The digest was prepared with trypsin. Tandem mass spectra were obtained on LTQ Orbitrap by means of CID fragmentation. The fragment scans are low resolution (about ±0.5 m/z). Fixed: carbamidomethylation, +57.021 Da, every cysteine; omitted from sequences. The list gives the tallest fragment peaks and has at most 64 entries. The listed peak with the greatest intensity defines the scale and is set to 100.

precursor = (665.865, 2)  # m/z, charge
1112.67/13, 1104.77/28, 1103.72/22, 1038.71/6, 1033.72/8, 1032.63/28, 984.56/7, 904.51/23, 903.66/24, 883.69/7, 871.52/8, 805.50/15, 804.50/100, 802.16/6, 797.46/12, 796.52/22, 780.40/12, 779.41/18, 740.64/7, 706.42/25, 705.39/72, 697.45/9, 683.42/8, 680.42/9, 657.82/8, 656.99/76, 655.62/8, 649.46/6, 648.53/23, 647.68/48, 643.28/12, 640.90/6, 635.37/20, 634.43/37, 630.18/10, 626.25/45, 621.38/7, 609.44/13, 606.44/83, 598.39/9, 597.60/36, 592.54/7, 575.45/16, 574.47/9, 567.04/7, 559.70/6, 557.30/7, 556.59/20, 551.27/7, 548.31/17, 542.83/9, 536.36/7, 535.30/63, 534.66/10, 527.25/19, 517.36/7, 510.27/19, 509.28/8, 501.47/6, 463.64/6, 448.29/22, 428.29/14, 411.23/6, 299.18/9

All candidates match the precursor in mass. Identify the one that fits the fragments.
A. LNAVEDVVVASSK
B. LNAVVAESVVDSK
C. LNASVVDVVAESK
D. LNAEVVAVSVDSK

Answer: D (LNAEVVAVSVDSK).

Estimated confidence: very strong, 99%
Fragment annotation: [(299.18, "b3"), (411.23, "b4-NH3"), (428.29, "b4"), (448.29, "y4"), (509.28, "b5-H2O"), (510.27, "b5-NH3"), (527.25, "b5"), (535.30, "y5"), (536.36, "y5 isotope"), (609.44, "y12++ or b6-NH3"), (626.25, "b6"), (634.43, "y6"), (635.37, "y6 isotope"), (656.99, "p-H2O++"), (680.42, "b7-NH3"), (697.45, "b7"), (705.39, "y7"), (706.42, "y7 isotope"), (779.41, "b8-NH3"), (796.52, "b8"), (797.46, "b8 isotope"), (804.50, "y8"), (805.50, "y8 isotope"), (883.69, "b9"), (903.66, "y9"), (1032.63, "y10"), (1033.72, "y10 isotope"), (1103.72, "y11")]